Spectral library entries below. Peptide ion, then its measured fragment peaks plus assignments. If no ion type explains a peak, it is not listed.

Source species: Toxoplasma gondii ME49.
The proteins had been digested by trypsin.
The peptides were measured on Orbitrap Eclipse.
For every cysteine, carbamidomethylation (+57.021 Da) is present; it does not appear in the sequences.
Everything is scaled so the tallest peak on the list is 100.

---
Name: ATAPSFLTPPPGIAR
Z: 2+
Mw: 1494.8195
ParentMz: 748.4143
x: [120.080,155.081,169.097,175.119,185.090,226.119,268.165,314.150,332.160,354.216,445.243,610.368,617.853,690.390,707.420,808.468,921.551,1068.619,1155.648,1252.698]
I: [7.9,9.5,5.5,7.8,4.2,4.3,3.6,7.4,13.7,3.8,5.9,10.3,6.0,6.0,100.0,46.6,28.8,8.7,7.9,12.6]
label: ["imm. F","b2-H2O","internal AP","y1","internal PS","b3-H2O","internal PGI","internal PSF-H2O","internal PSF","y7++","internal PSFL","y6","y12-H2O++","y7-NH3","y7","y8","y9","y10","y11","y12"]
Chance of being right: 99%

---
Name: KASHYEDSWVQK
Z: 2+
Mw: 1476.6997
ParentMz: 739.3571
x: [101.070,110.071,129.101,130.085,147.112,159.090,257.160,258.144,275.171,296.135,374.240,424.230,552.742,587.301,596.276,631.283,639.792,647.351,666.803,730.854,831.365,891.411,918.391,1054.482,1086.462,1104.473,1186.532,1203.541]
I: [13.8,12.8,68.2,28.9,58.0,30.5,75.0,100.0,61.2,11.4,31.3,26.6,16.3,12.4,11.7,11.5,18.9,30.6,27.1,61.2,21.4,23.0,26.0,32.7,12.0,27.8,33.6,38.4]
label: ["imm. Q","imm. H","y1-H2O","y1-NH3","y1","imm. W","y2-H2O","y2-NH3","y2","internal ASH","y3","b4","b9++","b5","y9++","y10-NH3++","y10++","y5","y11-NH3++","parent-NH3++","b7","y7","b8","y8","b9-H2O","b9","b10-NH3","b10"]
Chance of being right: 99%

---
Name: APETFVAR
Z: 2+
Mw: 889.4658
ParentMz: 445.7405
x: [84.044,102.055,112.086,120.080,141.102,158.093,169.097,175.119,199.107,227.103,229.129,246.156,249.124,298.140,328.151,328.196,345.225,401.216,410.222,492.292,593.341,704.372,722.384,819.434]
I: [4.6,8.9,4.2,8.4,26.7,5.6,16.2,36.5,24.7,26.4,6.2,8.7,4.4,4.3,7.9,7.0,14.5,18.4,25.6,29.5,90.5,20.4,100.0,17.6]
label: ["imm. E-H2O","imm. E","imm. R-NH3","imm. F","a2","y1-NH3","b2","y1","internal PE-CO","internal PE","y2-NH3","y2","internal TF","b3","internal PET","y3-NH3","y3","y7-H2O++","y7++","y4","y5","y6-H2O","y6","y7"]
Chance of being right: 99%

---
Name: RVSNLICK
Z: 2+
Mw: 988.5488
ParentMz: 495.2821
x: [84.080,86.096,101.107,129.102,130.086,133.043,147.113,200.139,228.135,274.122,285.672,289.133,290.117,307.144,342.214,420.228,440.226,457.252,486.769,542.342,553.309,570.336,655.425,666.393,683.420,734.387,815.455,826.423,833.452,843.450]
I: [14.1,49.4,2.2,18.6,13.4,24.0,20.6,4.1,1.4,2.3,2.8,13.1,11.0,73.5,1.6,5.5,1.8,32.2,8.9,28.3,6.0,89.9,63.2,4.2,100.0,1.9,13.2,1.5,1.8,19.5]
label: ["imm. K-NH3","imm. L/I","imm. K","y1-H2O","y1-NH3","imm. C(cam)","y1","internal NL-CO","internal NL","internal IC","b5++","y2-H2O","y2-NH3","y2","b6++","y3","b4-NH3","b4","parent-NH3++","a5","b5-NH3","b5","a6","b6-NH3","b6","y6","a7","b7-NH3","y7","b7"]
Chance of being right: 99%

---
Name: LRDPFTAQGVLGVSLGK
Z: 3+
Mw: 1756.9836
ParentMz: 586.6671
x: [120.080,129.102,147.112,173.090,200.103,204.134,317.219,356.694,357.213,365.697,385.219,392.212,401.215,404.251,470.288,482.275,484.754,493.759,503.318,560.342,601.345,629.343,673.427,702.396,712.380,730.392,772.494,773.436,783.423,801.428,829.516,929.481,939.565,940.547,957.572,958.518,986.507,1028.606,1057.580,1085.574]
I: [20.2,15.8,7.6,5.6,7.7,18.9,16.7,12.9,8.4,15.5,16.8,11.4,12.0,43.1,21.1,8.1,7.6,22.0,11.9,97.6,12.9,39.7,100.0,10.2,38.1,41.4,15.3,18.0,8.7,43.6,85.9,15.8,6.2,21.8,10.3,8.8,71.7,8.1,14.8,24.4]
label: ["imm. F","y1-H2O","y1","internal TA","internal AQ","y2","y3","b6-H2O++","internal LGVS","b6++","b3","b7-H2O++","b7++","y4","y10-H2O++","b4","b9-H2O++","b9++","y5","y6","a5","b5","y7","a6","b6-H2O","b6","y8","a7","b7-H2O","b7","y9","b8","y10-H2O","y10-NH3","y10","a9","b9","y11","a10","b10"]
Chance of being right: 99%